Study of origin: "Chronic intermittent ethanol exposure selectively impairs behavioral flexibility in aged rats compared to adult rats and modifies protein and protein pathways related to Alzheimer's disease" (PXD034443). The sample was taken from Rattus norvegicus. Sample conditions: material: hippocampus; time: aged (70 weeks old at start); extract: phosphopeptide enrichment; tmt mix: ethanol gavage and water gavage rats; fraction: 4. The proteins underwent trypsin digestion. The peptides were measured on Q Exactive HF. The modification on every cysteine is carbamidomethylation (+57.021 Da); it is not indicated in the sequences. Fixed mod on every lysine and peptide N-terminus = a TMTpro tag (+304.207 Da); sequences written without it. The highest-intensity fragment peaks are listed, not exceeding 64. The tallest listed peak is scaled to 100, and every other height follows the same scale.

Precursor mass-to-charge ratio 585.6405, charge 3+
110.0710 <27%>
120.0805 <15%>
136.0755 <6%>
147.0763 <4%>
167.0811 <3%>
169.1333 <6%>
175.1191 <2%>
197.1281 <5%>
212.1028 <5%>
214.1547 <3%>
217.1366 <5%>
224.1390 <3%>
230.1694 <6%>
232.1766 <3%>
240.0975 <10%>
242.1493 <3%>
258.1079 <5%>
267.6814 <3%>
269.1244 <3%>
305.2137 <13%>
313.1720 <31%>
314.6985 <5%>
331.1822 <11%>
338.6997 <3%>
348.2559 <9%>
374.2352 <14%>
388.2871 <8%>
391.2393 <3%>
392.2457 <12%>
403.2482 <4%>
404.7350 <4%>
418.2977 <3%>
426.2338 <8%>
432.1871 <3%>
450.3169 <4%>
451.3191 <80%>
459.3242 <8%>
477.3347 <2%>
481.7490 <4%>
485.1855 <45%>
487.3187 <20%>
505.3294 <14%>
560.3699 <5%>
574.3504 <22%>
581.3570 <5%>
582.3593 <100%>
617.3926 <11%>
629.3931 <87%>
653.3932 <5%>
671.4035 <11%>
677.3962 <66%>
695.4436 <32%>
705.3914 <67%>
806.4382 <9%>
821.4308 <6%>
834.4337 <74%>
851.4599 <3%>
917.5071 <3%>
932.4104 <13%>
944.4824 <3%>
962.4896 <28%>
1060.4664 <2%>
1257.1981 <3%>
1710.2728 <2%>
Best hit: SIS[+79.9663]MEQLMK
How sure: almost certain, 99%
Modifications: phosphorylation on S3
Monoisotopic mass: 1753.9005 Da
Precursor error: -0.5 ppm
Species: Rattus norvegicus
Order not shown by the fragments: S3-E5
Matched peaks: int(QL-CO) = 214.1547, int(EQ-H2O) = 240.0975, int(QL) = 242.1493, int(EQ) = 258.1079, cleaved tag = 305.2137, b1 = 392.2457, y1 = 451.3191, a2 = 477.3347, b2-H2O = 487.3187, b2 = 505.3294, b3-H3PO4 = 574.3504, y2 = 582.3593, y3 = 695.4436, b4-H3PO4 = 705.3914, b5-H3PO4 = 834.4337, b5 = 932.4104, b6-H3PO4 = 962.4896, b6 = 1060.4664